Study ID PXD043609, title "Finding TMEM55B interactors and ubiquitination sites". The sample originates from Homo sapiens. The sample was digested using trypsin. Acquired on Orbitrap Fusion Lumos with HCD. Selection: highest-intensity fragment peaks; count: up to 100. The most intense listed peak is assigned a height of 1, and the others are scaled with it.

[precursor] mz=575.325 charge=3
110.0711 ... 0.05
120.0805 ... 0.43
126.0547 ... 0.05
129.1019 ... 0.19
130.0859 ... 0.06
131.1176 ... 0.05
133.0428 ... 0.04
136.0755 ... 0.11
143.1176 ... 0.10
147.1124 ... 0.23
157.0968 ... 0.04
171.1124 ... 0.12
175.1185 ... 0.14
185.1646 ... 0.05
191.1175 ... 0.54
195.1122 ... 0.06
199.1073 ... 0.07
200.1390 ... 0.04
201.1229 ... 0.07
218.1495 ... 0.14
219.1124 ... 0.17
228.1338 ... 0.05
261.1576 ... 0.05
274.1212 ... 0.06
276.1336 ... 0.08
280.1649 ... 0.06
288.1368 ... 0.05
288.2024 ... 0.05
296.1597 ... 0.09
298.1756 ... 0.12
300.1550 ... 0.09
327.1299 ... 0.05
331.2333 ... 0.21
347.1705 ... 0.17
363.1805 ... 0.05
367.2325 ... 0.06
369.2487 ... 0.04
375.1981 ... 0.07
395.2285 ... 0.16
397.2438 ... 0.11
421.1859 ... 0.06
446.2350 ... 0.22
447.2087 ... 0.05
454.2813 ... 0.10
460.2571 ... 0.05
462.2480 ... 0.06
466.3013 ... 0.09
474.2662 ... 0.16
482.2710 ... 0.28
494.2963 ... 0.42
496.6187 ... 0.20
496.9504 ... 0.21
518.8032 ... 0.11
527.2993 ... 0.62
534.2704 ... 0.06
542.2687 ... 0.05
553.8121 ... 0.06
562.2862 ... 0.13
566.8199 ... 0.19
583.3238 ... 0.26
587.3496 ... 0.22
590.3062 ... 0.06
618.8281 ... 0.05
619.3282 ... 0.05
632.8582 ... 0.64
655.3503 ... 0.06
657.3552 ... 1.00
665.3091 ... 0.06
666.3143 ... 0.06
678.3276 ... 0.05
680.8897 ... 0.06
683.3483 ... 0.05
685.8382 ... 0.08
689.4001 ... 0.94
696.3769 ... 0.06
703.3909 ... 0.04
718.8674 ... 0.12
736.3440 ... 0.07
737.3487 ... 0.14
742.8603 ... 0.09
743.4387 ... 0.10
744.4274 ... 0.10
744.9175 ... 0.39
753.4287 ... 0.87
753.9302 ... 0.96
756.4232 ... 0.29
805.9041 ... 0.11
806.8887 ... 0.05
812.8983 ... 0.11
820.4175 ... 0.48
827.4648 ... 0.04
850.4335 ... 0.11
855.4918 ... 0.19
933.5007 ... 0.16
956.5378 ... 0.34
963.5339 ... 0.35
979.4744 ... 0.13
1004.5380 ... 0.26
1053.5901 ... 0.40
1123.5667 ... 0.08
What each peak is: y1 +R (175.1185), y2 +L (288.2024), y7++ (454.2813), y8++ +E (518.8032), y9++ +E (583.3238), y10++ +V (632.8582), y11++ +L (689.4001), y12++ +Q (753.4287), b2 +AF (219.1124), b3 +Q (347.1705), b4 +L (460.2571), y11-NH3++ (680.8897), y12-H2O++ (744.4274), y12-NH3++ (744.9175), a2 (191.1175), imm. H (110.0711), imm. F (120.0805), y12++ iso1 (753.9302)
Hits:
1. AFQLVEEIRNHVLR 99%
Modifications: none
Calculated mass: 1722.9529 Da
Backbone bonds with an ion: 8 of 13
Organism: Homo sapiens
Measured neutral mass: 1722.953 Da